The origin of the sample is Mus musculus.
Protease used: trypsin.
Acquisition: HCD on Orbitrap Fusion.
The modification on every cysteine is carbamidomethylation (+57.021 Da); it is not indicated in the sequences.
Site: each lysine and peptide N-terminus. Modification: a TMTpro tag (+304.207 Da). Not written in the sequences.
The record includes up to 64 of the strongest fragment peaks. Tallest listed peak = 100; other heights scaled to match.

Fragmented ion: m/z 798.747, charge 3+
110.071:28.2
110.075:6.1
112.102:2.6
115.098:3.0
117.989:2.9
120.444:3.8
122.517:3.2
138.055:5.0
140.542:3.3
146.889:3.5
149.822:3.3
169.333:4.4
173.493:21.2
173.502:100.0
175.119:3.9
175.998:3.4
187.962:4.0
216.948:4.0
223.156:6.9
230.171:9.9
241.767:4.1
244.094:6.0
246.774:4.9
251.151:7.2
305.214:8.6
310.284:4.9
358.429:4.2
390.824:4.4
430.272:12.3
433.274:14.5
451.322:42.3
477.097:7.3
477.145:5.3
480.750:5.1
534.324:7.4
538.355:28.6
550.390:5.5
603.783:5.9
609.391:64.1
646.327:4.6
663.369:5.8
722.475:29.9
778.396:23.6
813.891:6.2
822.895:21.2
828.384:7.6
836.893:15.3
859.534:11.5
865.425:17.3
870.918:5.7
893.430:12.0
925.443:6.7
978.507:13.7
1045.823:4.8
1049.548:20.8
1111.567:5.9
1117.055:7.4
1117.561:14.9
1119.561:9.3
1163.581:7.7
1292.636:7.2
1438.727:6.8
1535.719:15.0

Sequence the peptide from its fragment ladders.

Precursor at m/z 798.747 and 3+, hence neutral mass 2393.219 Da.

y series from the C-terminal end, starting value H2O + H+ (19.018):
y1 451.322: +432.304 = K(+304.21)
y2 538.355: +87.033 = S
y3 609.391: +71.036 = A
y4 722.475: +113.084 = L/I
y5 859.534: +137.059 = H
Remainder from the last y ion to MH+: 1534.69 = an unassigned stretch

b series, read from the N-terminus, starting from a proton (1.007):
b1 433.274: +432.267 = Q with the terminal +304.21
b2 534.324: +101.050 = T
b3 663.369: +129.045 = E
b4 778.396: +115.027 = D
b5 865.425: +87.029 = S
b6 978.507: +113.082 = L/I
b7 1049.548: +71.041 = A
b8 1163.581: +114.033 = N
b9 1292.636: +129.055 = E
b11 1535.719: +243.083 = a gap, perhaps D + Q, or E + N, or G + W

Reading, N- to C-terminus: QTEDSLANE{243.083}HLASK (unresolved stretches are given as masses). Any L could be I.

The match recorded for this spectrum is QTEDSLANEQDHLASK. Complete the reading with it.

- QD: calculated 243.086, observed 243.083
Total: 2393.232 Da calculated, 2393.219 Da from the precursor.

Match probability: 0.90
Fragment ions: y1 = 451.322, y2 = 538.355, y3 = 609.391, y4 = 722.475, y5 = 859.534, y5 2+ = 430.272, b1 = 433.274, b2 = 534.324, b3 = 663.369, b4 = 778.396, b5 = 865.425, b6 = 978.507, b7 = 1049.548, b8 = 1163.581, b9 = 1292.636, b11 = 1535.719, b12 2+ = 836.893, b13 2+ = 893.430, b12-NH3 2+ = 828.384, HL-CO internal = 223.156, NE internal = 244.094, HL internal = 251.151, Imm-H = 110.071, whole tag = 305.214